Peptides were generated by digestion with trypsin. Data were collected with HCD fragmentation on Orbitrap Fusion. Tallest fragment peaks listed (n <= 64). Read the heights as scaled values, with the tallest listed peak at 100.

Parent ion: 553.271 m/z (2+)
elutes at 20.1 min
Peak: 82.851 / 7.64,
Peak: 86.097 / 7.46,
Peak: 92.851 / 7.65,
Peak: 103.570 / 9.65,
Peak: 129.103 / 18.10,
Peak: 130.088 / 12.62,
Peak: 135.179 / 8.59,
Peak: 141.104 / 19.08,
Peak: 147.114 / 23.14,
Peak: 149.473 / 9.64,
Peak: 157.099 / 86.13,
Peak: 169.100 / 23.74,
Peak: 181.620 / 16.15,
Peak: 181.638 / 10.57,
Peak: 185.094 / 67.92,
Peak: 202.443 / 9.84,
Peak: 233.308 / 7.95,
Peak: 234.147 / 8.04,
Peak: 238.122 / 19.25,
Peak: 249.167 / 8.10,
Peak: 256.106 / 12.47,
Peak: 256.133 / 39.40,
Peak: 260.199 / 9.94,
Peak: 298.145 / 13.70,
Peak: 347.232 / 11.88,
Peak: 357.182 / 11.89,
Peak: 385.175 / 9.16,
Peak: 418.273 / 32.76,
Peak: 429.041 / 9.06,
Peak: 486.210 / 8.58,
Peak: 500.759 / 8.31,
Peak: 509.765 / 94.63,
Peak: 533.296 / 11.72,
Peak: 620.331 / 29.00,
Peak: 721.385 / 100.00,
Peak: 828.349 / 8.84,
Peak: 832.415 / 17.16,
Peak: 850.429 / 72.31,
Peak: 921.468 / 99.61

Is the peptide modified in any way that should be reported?
Negative.

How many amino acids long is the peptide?
11 amino acid residues.

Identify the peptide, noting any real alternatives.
{"SPAETSDASLK": 0.99}

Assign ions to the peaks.
86.097 -> L/I immonium, 129.103 -> y1-H2O+, 130.088 -> y1-NH3+, 141.104 -> internal-PA-CO, 147.114 -> y1+, 157.099 -> a2+, 169.100 -> internal-PA, 185.094 -> b2+, 238.122 -> b3-H2O+, 256.133 -> b3+, 260.199 -> y2+, 298.145 -> internal-PAE, 347.232 -> y3+, 357.182 -> a4+, 385.175 -> b4+, 418.273 -> y4+, 500.759 -> y10-H2O++, 509.765 -> y10++, 533.296 -> y5+, 620.331 -> y6+, 721.385 -> y7+, 828.349 -> b9-H2O+, 832.415 -> y8-H2O+, 850.429 -> y8+, 921.468 -> y9+

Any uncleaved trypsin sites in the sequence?
No missed cleavages.

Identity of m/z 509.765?
The peak at m/z 509.765 belongs to y10++, i.e. the last 10 residues (PAETSDASLK), charge 2+.

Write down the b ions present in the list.
b2, b3 and b4.

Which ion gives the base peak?
What appears at m/z 721.385 is y7+, namely the last 7 residues (TSDASLK), charge 1+.